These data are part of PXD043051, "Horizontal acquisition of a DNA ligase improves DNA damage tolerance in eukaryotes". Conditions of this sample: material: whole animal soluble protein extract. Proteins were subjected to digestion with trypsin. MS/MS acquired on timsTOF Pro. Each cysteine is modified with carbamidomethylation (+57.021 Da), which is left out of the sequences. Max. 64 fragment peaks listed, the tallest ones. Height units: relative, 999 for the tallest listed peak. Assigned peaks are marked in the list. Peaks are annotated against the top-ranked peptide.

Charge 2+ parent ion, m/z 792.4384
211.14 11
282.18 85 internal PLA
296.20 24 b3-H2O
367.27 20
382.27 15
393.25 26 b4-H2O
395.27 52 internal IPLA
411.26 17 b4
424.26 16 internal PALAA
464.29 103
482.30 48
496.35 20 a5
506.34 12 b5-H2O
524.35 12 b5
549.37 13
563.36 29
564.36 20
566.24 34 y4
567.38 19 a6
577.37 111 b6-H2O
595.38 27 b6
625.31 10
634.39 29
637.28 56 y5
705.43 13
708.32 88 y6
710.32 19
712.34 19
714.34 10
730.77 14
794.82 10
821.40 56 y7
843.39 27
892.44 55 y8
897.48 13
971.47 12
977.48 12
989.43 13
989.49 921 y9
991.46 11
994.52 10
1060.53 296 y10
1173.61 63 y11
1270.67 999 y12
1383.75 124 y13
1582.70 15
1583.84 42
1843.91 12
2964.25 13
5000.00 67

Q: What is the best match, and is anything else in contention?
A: ISIPLAPALAACQMK
Confidence: 0.99